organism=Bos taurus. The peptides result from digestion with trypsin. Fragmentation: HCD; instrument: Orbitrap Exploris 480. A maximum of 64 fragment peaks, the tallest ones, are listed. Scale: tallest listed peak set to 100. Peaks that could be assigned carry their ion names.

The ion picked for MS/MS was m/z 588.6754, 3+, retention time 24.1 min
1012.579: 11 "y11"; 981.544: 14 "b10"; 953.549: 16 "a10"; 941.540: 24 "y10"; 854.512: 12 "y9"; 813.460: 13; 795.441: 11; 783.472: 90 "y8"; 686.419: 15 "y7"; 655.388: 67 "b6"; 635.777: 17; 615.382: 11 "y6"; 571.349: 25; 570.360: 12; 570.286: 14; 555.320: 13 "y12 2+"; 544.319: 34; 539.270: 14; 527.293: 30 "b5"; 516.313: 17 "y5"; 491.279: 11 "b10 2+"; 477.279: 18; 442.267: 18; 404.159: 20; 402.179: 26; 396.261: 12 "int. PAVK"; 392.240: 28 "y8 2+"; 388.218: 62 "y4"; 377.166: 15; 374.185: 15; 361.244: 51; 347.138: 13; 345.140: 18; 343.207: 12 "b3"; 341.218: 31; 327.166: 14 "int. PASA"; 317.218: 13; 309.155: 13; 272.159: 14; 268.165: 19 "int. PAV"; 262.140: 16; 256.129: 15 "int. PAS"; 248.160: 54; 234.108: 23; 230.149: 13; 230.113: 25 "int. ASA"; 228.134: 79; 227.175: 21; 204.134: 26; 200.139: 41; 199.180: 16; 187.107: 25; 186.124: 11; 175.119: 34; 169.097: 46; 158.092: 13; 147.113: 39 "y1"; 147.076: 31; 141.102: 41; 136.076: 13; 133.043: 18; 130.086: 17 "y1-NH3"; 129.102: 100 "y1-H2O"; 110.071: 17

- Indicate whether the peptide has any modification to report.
  Negative.

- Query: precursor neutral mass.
  Result 1763.004 Da; calc: (m/z − 1.00728) × 3.

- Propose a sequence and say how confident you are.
  RVSPSKPASAPAVKPGSK
How sure: firm, 98%

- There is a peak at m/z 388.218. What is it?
  mz=388.218; ion=y4; description=the last 4 residues (PGSK), charge 1+

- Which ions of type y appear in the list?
  y1, y4, y5, y6, y7, y8, y9, y10, y11 and y12.

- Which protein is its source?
  Microtubule-associated protein 4 (MAP4, P36225), residues 732 to 749.